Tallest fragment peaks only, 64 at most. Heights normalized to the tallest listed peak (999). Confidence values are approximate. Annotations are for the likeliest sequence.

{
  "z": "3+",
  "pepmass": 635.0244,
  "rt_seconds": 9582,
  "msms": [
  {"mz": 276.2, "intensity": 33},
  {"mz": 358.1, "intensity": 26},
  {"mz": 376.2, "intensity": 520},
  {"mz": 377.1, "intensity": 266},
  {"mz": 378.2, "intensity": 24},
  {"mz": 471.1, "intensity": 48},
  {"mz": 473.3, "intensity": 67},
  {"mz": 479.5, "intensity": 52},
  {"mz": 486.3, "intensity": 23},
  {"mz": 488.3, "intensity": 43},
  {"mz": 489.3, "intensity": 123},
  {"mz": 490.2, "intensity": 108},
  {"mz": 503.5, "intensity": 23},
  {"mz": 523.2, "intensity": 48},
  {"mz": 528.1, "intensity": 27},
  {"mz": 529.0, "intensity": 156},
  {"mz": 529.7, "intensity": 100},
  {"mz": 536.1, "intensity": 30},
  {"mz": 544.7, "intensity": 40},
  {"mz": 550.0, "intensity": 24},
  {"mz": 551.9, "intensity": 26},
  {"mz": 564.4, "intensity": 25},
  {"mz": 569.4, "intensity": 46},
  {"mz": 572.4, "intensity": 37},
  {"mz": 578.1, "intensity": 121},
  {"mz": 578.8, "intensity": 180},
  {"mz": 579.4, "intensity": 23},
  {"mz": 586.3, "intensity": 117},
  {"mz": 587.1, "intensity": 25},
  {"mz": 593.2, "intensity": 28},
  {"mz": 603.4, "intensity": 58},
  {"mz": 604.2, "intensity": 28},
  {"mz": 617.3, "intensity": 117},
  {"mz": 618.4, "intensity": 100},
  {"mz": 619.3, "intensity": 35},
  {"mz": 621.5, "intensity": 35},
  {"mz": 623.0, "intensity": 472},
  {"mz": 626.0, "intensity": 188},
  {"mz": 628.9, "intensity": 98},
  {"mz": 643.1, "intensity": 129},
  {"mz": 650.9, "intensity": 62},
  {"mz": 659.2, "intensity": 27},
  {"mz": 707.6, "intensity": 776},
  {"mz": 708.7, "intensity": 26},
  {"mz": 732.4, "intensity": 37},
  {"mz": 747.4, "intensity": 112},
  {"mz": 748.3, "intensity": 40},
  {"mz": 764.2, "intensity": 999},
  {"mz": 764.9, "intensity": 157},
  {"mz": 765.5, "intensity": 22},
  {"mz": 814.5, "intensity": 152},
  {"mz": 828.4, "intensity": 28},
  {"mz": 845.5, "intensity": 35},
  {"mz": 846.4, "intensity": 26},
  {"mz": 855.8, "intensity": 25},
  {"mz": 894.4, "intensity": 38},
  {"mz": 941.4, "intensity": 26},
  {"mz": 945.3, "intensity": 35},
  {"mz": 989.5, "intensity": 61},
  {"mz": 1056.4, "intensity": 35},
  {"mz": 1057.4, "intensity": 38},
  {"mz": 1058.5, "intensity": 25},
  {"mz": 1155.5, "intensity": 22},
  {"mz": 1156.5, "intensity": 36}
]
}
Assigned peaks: b11^2 = 764.2, b10^2 = 707.6, y1 = 376.2, b8^2 = 578.8, b7^2 or y7-H2O^2 = 529.0, b9^2 = 643.1, y2 = 489.3, b3-NH3 = 586.3, y4 = 747.4, y3 = 618.4, precursor-H2O^3 = 628.9, y6^2 = 473.3, b3 = 603.4, y4 13C = 748.3, y3 13C = 619.3, b3 13C = 604.2, b5 = 828.4, b8 = 1155.5
Candidate sequences:
1. [+229.1629]-FPEPQEVVEELK[+229.1629] with an M+1 precursor: 0.65
2. [+229.1629]-FPEPQ[+0.9840]EVVEELK[+229.1629]: 0.20
A deamidated peptide is hard to tell from a heavier isotope of the unmodified one.
Protein match: Selenoprotein H (SELENOH, Q8IZQ5) | Position in protein: 107-118 | Taxon: Homo sapiens

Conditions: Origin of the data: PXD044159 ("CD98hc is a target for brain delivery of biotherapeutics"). Sampled organism(s): Homo sapiens. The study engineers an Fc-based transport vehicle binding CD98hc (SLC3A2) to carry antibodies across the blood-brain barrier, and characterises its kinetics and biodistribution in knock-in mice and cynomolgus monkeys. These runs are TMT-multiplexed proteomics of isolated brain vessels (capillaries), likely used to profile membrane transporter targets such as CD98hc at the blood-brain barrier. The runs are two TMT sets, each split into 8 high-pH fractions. Enzyme used for proteolysis: trypsin. Fragmentation by CID; spectra measured on Orbitrap Fusion. The fragment scans are low resolution (about ±0.5 m/z).